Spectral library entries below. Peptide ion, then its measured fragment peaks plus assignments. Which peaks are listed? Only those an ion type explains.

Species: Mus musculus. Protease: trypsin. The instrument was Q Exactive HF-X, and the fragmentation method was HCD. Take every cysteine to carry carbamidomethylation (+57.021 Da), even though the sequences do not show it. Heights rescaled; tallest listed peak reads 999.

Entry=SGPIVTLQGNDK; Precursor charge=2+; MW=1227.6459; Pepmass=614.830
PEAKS
m/z=129.103 | intensity=999 | id=y1-H2O
m/z=130.087 | intensity=157 | id=y1-NH3
m/z=147.113 | intensity=422 | id=y1
m/z=242.113 | intensity=308 | id=b3
m/z=327.203 | intensity=394 | id=a4
m/z=355.194 | intensity=193 | id=b4
m/z=433.206 | intensity=235 | id=y4
m/z=542.804 | intensity=282 | id=y10++
m/z=561.264 | intensity=153 | id=y5
m/z=674.348 | intensity=209 | id=y6
m/z=775.396 | intensity=812 | id=y7
m/z=874.465 | intensity=780 | id=y8
//
Conf.: 0.99

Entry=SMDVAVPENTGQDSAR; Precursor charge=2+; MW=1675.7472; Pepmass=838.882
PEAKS
m/z=143.118 | intensity=17 | id=internal VA-CO
m/z=171.113 | intensity=33 | id=internal VA
m/z=175.120 | intensity=16 | id=y1
m/z=187.108 | intensity=27 | id=internal DV-CO
m/z=191.085 | intensity=29 | id=a2
m/z=215.103 | intensity=20 | id=internal DV
m/z=219.078 | intensity=36 | id=b2
m/z=247.076 | intensity=15 | id=internal MD
m/z=270.181 | intensity=18 | id=internal VAV
m/z=286.140 | intensity=50 | id=internal DVA
m/z=333.190 | intensity=41 | id=y3
m/z=334.107 | intensity=152 | id=b3
m/z=405.183 | intensity=26 | id=a4
m/z=415.167 | intensity=37 | id=b4-H2O
m/z=417.182 | intensity=11 | id=internal MDVA
m/z=433.175 | intensity=71 | id=b4
m/z=476.219 | intensity=42 | id=a5
m/z=486.201 | intensity=125 | id=b5-H2O
m/z=504.212 | intensity=236 | id=b5
m/z=537.744 | intensity=63 | id=y10++
m/z=558.261 | intensity=31 | id=y5-H2O
m/z=575.286 | intensity=25 | id=a6
m/z=585.269 | intensity=45 | id=b6-H2O
m/z=587.278 | intensity=27 | id=y11++
m/z=603.281 | intensity=54 | id=b6
m/z=633.297 | intensity=24 | id=y6
m/z=734.345 | intensity=15 | id=y7
m/z=848.391 | intensity=24 | id=y8
m/z=1056.464 | intensity=17 | id=y10-H2O
m/z=1057.462 | intensity=28 | id=y10-NH3
m/z=1074.481 | intensity=999 | id=y10
m/z=1173.553 | intensity=86 | id=y11
m/z=1244.586 | intensity=84 | id=y12
//
Conf.: 0.99